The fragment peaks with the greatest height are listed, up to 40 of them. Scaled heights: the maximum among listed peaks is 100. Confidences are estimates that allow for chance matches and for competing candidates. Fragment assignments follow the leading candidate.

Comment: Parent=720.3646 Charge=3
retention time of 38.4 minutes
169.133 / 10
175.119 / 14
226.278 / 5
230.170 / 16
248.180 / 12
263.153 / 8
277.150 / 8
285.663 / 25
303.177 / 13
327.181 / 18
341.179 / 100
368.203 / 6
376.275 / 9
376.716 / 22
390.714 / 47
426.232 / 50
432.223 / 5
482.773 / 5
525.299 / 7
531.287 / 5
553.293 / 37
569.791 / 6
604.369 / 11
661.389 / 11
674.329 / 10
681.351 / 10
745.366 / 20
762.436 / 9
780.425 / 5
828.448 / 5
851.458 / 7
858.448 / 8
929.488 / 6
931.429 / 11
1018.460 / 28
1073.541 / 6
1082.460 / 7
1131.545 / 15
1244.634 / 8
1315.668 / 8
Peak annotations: y1 (175.119), whole tag (230.170), b3^2+ (277.150), y2 (303.177), b4^2+ (341.179), b5^2+ (390.714), b6^2+ (426.232), y3 (432.223), b7^2+ (482.773), a3 (525.299), y4 (531.287), b3 (553.293), b4 (681.351), y6-CH4SO (745.366), b5 (780.425), b6 (851.458), y8-CH4SO (931.429), y9-CH4SO (1018.460), y9 (1082.460), y10-CH4SO (1131.545), y11-CH4SO (1244.634), y12-CH4SO (1315.668)
Leading candidate: [TMT6plex]-EGHQVALLSGEM[Oxidation]MVEQR, 50% or [TMT6plex]-EGHQVALLSGEMM[Oxidation]VEQR, 45%
The fragments leave the site open.

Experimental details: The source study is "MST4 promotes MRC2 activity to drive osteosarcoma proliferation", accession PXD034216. organism=Homo sapiens. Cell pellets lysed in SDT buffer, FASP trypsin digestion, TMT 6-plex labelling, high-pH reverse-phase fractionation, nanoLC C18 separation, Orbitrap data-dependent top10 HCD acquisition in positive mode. For digestion, trypsin was used. Instrument: Orbitrap Fusion; fragmentation: HCD.